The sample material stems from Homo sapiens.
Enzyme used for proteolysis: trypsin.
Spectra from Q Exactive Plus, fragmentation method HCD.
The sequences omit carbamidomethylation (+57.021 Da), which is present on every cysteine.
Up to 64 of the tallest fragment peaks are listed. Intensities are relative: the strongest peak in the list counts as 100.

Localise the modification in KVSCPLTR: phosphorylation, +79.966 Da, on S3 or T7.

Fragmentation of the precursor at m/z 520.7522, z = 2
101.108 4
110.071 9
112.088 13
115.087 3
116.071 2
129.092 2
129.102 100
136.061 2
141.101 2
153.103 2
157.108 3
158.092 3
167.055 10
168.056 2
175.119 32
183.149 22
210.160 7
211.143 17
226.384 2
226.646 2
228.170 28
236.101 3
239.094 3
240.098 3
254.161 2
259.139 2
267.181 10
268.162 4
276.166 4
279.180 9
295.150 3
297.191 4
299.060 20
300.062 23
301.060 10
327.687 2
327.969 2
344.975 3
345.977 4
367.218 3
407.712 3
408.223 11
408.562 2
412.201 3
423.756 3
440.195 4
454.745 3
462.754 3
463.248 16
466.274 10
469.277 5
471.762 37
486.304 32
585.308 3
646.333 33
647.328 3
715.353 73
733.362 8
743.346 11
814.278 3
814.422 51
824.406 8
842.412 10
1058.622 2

Site: S3. Peptide: KVS(+79.97)CPLTR. When tested against y2 at 276.166, y4 at 486.304 and y5 at 646.333, the placement at S3 holds and the placement at T7 does not.

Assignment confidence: confident
Interpreted peaks:
a1	101.108
immonium R-NH3	112.088
y1-H2O	157.108
y1-NH3	158.092
y1	175.119
b2-H2O	210.160
b2-NH3	211.143
b2	228.170
y2-NH3	259.139
y2	276.166
b3-H3PO4	297.191
y7-H3PO4^2	407.712
y4-NH3	469.277
parent-H3PO4^2	471.762
y4	486.304
y5	646.333
y6-H3PO4	715.353
y7-H3PO4	814.422